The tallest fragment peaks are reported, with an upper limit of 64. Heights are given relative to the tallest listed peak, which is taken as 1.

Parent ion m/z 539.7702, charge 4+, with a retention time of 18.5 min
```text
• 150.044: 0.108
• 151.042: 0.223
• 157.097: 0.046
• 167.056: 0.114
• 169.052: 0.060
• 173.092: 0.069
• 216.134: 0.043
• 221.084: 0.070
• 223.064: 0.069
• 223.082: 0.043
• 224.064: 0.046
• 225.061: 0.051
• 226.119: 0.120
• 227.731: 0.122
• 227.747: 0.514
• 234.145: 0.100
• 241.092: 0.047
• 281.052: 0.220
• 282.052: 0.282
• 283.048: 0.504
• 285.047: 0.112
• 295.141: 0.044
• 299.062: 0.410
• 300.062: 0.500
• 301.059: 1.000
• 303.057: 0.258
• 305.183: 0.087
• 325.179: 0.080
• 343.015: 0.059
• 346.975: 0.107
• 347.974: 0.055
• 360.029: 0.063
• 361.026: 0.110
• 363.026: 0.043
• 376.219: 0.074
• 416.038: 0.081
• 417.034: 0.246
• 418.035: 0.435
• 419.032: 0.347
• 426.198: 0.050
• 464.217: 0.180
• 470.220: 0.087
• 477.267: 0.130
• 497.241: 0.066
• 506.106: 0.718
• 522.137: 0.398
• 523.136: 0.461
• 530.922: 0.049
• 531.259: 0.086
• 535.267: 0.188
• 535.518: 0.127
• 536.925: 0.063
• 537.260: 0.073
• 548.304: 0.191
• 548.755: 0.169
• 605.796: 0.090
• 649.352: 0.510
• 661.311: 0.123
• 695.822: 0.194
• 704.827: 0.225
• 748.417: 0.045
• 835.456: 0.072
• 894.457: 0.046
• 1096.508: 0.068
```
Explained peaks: 234.145 y2 +SK | 305.183 y3 +A | 376.219 y4 +A | 477.267 y5 +T | 548.304 y6 +A | 649.352 y7 +T | 325.179 y7++ | 748.417 y8 +V | 835.456 y9 +S | 894.457 y18++ | 1096.508 b11 | 548.755 b11++ | 661.311 b13++ +PQ | 704.827 b14++ +S | 470.220 b14+++ | 536.925 b16+++ +VT | 216.134 y2-H2O | 695.822 b14-H2O++ | 535.267 p-H2O++++ | 535.518 p-NH3++++ | 426.198 PQEA internal | 537.260 b16+++ 13C
Sequence: SSHGSSKPQEAPQSVTATAASK 90%
Precursor error: +0.5 ppm; Intensity explained: 24%; Observed mass: 2155.052 Da; Stretches of unproven order: S1-G4, S5-A11, P12-Q13, S21-K22

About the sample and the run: Enzyme used for proteolysis: trypsin. The data were collected using HCD fragmentation.